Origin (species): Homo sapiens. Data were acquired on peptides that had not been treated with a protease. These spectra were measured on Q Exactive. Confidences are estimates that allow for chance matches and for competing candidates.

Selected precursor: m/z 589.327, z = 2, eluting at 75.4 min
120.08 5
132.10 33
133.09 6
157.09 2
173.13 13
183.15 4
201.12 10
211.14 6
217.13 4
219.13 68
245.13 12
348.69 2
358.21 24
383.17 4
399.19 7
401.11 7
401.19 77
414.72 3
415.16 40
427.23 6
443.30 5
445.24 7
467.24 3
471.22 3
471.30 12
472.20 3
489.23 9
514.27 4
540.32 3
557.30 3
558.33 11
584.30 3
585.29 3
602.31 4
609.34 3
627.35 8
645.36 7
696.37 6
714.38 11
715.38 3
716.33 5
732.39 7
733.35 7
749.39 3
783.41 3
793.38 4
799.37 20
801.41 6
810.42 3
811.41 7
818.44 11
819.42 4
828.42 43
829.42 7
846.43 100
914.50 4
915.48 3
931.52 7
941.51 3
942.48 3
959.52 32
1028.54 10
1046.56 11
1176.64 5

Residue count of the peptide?
The peptide has 11 residues.

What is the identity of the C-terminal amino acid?
That is leucine or isoleucine (L/I).

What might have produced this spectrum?
LPFLSSSNLSL - highly likely, 95%

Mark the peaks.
{"imm F": 120.08, "y1": 132.10, "a2": 183.15, "y2-H2O": 201.12, "b2": 211.14, "PF-CO internal": 217.13, "y2": 219.13, "PF internal": 245.13, "b3": 358.21, "a4": 443.30, "PFLS internal": 445.24, "b4": 471.30, "b5-H2O": 540.32, "b5": 558.33, "y6-H2O": 602.31, "b6-H2O": 627.35, "b6": 645.36, "b7-H2O": 714.38, "b7": 732.39, "a8": 818.44, "b8-H2O": 828.42, "b8-NH3": 829.42, "b8": 846.43, "b9-H2O": 941.51, "b9": 959.52, "b10-H2O": 1028.54, "b10": 1046.56}

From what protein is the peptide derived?
Proteasome maturation protein (POMP, Q9Y244), residues 92 to 102.